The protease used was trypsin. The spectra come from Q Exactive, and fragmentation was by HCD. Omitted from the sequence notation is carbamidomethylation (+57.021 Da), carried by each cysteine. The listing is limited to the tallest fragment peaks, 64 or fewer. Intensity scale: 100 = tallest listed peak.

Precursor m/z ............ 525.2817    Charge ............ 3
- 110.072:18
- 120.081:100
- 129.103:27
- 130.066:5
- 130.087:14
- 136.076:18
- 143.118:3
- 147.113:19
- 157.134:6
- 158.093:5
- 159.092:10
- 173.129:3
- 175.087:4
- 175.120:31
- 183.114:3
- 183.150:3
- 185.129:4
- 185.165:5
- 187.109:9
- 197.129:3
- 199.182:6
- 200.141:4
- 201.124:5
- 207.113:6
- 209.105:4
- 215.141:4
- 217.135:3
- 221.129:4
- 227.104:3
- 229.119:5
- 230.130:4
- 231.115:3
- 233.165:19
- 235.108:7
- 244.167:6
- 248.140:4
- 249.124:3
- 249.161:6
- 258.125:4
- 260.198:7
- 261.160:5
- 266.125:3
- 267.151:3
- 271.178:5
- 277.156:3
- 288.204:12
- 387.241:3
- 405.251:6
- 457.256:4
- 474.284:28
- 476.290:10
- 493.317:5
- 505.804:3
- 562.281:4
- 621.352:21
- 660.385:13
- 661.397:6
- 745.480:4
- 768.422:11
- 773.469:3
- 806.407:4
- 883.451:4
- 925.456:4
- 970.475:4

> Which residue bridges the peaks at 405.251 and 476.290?
Observed 71.039, residue mass 71.037, matched to alanine (A).

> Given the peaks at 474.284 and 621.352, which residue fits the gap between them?
The peaks are 147.068 apart, matching phenylalanine (F) with residue mass 147.068.

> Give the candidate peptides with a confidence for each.
KYLAQSDFFWLR, high

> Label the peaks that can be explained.
120.081 (Imm-F) | 136.076 (Imm-Y) | 157.134 (int. LA-CO) | 158.093 (y1-NH3) | 159.092 (Imm-W) | 175.120 (y1) | 185.129 (int. LA) | 249.161 (int. YL-CO) | 271.178 (y2-NH3) | 277.156 (int. YL) | 288.204 (y2) | 387.241 (b3-H2O) | 405.251 (b3) | 457.256 (y3-NH3) | 474.284 (y3) | 476.290 (b4) | 621.352 (y4) | 768.422 (y5) | 806.407 (b7) | 883.451 (y6) | 970.475 (y7)

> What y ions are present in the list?
y1, y2, y3, y4, y5, y6 and y7.